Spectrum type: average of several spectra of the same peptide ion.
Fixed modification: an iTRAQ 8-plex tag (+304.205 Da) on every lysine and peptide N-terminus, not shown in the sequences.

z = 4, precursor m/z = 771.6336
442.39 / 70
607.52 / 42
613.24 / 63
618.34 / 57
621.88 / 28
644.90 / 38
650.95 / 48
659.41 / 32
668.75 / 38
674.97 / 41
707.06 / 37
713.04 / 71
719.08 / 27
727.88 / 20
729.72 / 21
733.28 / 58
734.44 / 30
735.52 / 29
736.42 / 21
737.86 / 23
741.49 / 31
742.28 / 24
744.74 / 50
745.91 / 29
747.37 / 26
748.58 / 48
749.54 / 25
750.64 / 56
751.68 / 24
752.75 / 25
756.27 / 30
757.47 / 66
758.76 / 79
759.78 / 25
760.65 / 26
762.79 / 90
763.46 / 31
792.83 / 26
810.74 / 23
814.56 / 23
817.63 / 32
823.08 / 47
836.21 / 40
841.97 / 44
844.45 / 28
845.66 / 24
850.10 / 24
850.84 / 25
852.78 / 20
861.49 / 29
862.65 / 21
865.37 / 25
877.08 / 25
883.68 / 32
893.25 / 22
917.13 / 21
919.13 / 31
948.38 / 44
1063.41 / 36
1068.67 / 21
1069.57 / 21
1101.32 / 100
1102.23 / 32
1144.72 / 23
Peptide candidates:
- IGIAHSPAWFEAHDLADSQDGASIDR (confidence 99%)
Modified residues: only the fixed ones; Calculated mass: 3082.5051 Da; Share of listed intensity explained: 37%; From protein: Beta-glucosidase 23 (BGLU23, Q9SR37); Protein's organism: Arabidopsis thaliana
Fragment matches: 442.39 is b6++; 613.24 is b14+++; 618.34 is y6; 650.95 is b15+++; 659.41 is b4; 733.28 is y7; 734.44 is y7 M+1; 750.64 is y14++; 757.47 is b11++; 763.46 is y21+++; 792.83 is b12++; 850.84 is y16++; 861.49 is b13++ or y8; 919.13 is b14++; 948.38 is y9; 1063.41 is y10; 1068.67 is b17++; 1101.32 is y20++; 1144.72 is y21++

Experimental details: Taxonomy: Arabidopsis thaliana. These are CID spectra. Fragment tolerance: 0.5 m/z.